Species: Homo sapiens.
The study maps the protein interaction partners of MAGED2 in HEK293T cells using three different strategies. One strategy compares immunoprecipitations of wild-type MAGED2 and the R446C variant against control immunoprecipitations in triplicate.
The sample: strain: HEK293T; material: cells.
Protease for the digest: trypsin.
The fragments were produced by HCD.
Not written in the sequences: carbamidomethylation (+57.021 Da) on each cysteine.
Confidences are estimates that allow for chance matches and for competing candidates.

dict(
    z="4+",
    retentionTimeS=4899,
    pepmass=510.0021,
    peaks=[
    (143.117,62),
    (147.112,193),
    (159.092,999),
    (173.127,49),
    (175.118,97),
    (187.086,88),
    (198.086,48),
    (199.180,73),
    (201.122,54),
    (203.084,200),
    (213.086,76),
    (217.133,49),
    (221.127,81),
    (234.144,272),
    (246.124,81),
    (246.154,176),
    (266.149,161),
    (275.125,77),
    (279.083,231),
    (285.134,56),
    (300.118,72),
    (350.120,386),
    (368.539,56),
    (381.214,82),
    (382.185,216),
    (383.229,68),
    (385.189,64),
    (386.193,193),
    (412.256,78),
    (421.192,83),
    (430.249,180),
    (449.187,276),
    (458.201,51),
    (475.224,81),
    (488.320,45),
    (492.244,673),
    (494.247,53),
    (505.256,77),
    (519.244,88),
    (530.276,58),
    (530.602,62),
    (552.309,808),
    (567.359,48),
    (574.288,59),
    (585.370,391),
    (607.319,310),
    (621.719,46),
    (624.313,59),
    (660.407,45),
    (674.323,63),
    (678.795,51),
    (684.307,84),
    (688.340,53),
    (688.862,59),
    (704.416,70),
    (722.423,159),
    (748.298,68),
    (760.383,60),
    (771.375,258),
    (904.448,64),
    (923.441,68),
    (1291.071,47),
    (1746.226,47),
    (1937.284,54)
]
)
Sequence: M[Oxidation]MAVPDSWPFHHPVNKK [moderate, 75%]; MM[Oxidation]AVPDSWPFHHPVNKK [very low, 25%]
The fragments leave the site open.
Neutral mass: 2035.979 Da
Peak identities under the best match: y1 = 147.112 | imm. W = 159.092 | internal-MA = 203.084 | internal-PD = 213.086 | internal-HH = 275.125 | b2 = 279.083 | internal-FH = 285.134 | internal-PDS = 300.118 | b3 = 350.120 | y9^3 = 368.539 | internal-PFH = 382.185 | b4-CH4SO = 385.189 | a4 = 421.192 | y7^2 = 430.249 | b4 = 449.187 | y4 = 488.320 | internal-PFHH = 519.244 | y13^3 = 530.276 | y9^2 = 552.309 | y5 = 585.370 | y11^2 = 688.862 | y6 = 722.423 | b7 = 748.298